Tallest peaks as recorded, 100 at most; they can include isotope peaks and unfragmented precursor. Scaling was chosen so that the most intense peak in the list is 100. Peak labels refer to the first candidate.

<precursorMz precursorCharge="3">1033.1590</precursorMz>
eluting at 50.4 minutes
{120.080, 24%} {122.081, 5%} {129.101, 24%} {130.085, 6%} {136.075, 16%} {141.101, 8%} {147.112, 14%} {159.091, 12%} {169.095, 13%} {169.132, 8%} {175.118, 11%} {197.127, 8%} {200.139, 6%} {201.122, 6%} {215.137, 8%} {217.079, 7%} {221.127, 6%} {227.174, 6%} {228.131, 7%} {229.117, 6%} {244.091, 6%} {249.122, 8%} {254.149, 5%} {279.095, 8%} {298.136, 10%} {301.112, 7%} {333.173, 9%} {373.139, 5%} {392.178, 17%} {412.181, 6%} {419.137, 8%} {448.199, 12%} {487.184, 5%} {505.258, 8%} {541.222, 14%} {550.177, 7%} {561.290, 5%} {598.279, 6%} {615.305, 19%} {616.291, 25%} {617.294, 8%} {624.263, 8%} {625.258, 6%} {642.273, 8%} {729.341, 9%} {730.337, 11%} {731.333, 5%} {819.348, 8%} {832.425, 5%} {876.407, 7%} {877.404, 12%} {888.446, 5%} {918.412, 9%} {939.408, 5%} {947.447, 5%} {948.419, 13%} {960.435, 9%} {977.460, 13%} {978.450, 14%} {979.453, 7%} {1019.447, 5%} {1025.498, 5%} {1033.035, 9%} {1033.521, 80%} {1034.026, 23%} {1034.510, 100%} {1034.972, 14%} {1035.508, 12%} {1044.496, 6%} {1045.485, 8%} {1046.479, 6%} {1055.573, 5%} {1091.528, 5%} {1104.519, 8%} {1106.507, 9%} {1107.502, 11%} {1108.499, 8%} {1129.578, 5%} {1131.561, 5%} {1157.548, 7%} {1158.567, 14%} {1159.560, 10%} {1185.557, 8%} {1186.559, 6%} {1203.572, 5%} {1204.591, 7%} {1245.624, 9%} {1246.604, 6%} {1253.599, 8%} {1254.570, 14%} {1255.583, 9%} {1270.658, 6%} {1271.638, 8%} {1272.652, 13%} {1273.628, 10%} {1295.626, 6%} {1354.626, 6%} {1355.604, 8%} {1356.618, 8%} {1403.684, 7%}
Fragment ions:
147.112: y1
333.173: y3
615.305: y6
729.341: y7
876.407: y8
977.460: y9
1106.507: y10
1253.599: y11
1354.626: y12
279.095: b2
392.178: b3
505.258: b4
1104.519: b9
1203.572: b10
129.101: y1-H2O
130.085: y1-NH3
598.279: y6-NH3
960.435: y9-NH3
939.408: y18-NH3²⁺
244.091: internal EGG
298.136: internal PAE
301.112: internal NGE
412.181: internal PAEGG
541.222: internal PAEGGE
120.080: imm F
136.075: imm Y
159.091: imm W
1107.502: y10 iso1
1108.499: y10 iso2
Suggested sequence: YDLLINGEWVPAEGGETFETFNPANGEK
Confidence: 90%
Modifications: none
Theoretical neutral mass: 3096.4353 Da
Precursor mass error: +6.4 ppm
Explained intensity: 29%
Cleavages seen: 14 of 27
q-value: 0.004

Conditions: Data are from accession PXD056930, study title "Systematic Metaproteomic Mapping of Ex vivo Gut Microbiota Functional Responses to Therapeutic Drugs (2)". Recorded for this sample: organism: human gut metagenome; material: feces (ex vivo cultured gut microbiota). Digestion enzyme: trypsin. Peptides were fragmented with HCD and the spectra were recorded on Orbitrap Exploris 480.